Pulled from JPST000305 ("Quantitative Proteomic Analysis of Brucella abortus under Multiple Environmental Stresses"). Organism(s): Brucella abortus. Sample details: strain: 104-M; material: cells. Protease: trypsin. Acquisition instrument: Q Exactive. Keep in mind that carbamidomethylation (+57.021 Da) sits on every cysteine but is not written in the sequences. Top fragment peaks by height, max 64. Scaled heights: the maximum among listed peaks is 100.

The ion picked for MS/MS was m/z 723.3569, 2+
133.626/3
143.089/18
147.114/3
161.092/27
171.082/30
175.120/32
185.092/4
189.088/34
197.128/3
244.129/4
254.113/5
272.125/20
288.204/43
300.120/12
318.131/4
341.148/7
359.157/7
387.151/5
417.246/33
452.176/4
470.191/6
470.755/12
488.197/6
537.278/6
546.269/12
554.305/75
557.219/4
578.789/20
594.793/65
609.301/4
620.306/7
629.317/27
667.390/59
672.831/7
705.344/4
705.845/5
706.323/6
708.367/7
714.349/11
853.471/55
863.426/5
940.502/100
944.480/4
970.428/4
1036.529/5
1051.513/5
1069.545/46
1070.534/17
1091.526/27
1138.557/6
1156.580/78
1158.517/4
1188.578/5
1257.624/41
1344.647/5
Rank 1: TSTSESWLHEIR 0.99
Modifications: none | Theoretical neutral mass: 1444.6947 Da | Bond coverage: 11 of 11 | Source protein: Glycosyl transferase, group 2 family protein (BruAb1_0945, Q57DH5) | Residues whose order the peaks leave open: none
Fragment ions:
y7: 940.50
y9: 1156.58
y4: 554.31
y5: 667.39
y6: 853.47
y8: 1069.55
y2: 288.20
y10: 1257.62
b2: 189.09
y3: 417.25
y1: 175.12
y10++: 629.32
a2: 161.09
y9++: 578.79
b3-H2O: 272.13
y7++: 470.76
int TSE-H2O: 300.12
precursor-H2O++: 714.35
y10-H2O++: 620.31
b4-H2O: 359.16
y11++: 672.83
b5-H2O: 488.20
y9-H2O: 1138.56
y4-NH3: 537.28
y11: 1344.65
b10: 1158.52
int TSE: 318.13